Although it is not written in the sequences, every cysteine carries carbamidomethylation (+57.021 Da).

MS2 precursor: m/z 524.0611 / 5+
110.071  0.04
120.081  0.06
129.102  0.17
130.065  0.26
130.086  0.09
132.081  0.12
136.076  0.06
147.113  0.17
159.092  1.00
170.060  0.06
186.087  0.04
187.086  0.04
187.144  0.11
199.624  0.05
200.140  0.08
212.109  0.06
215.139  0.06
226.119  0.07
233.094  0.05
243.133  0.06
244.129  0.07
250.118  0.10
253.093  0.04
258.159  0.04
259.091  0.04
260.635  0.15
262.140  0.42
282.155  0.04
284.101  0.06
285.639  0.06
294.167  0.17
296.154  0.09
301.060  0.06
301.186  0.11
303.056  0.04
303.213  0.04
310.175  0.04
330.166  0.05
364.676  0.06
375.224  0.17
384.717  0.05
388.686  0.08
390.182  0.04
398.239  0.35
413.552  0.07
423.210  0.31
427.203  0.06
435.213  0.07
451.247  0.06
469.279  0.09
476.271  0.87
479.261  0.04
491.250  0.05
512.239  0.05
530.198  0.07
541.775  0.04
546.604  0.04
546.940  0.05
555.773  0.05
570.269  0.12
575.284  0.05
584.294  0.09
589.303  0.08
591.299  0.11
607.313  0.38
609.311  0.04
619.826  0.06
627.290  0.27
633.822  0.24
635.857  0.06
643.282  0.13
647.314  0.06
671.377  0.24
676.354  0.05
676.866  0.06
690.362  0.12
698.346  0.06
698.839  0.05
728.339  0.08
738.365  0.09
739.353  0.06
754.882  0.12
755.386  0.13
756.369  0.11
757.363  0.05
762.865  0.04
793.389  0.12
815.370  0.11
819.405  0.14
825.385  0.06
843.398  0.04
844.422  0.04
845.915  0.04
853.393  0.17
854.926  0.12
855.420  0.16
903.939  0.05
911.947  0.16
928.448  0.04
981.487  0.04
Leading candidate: RHEPAFDKWVIEEANWMTLDK picked at isotope +1
Match probability: 90%
Next best: none
Source protein: Glycine N-methyltransferase (GNMT, Q14749)
Residues: 103-123
Species: Homo sapiens
Observed mass: 2615.269 Da (M+1 peak)
Residues the ladder does not order: R1-H2
Marked peaks: {"110.071": "H immonium", "120.081": "F immonium", "129.102": "y1-H2O", "130.086": "y1-NH3", "147.113": "y1", "159.092": "W immonium", "186.087": "int. AN", "187.144": "int. TL-CO", "212.109": "b3 2+", "215.139": "int. TL", "233.094": "int. MT", "243.133": "int. IE", "244.129": "y2-H2O", "259.091": "int. EE", "260.635": "b4 2+", "262.140": "y2", "294.167": "b2", "296.154": "b5 2+", "330.166": "int. TLD", "375.224": "y3", "388.686": "y6-NH3 2+", "423.210": "b3", "427.203": "b7 2+", "476.271": "y4", "491.250": "b8 2+", "546.604": "b13 3+", "546.940": "b13 3+ M+1", "575.284": "b9-H2O 2+", "584.294": "b9 2+", "589.303": "y5-H2O", "591.299": "b5", "607.313": "y5", "633.822": "b10 2+", "690.362": "b11 2+", "738.365": "b6", "754.882": "b12 2+", "755.386": "b12 2+ M+1", "793.389": "y6", "819.405": "b13 2+", "845.915": "b14-H2O 2+", "853.393": "b7", "854.926": "b14 2+", "855.420": "b14 2+ M+1", "911.947": "b15 2+", "981.487": "b8"}

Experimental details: The sample material stems from Homo sapiens. The protein sample was treated with trypsin for digestion. The method of fragmentation was HCD.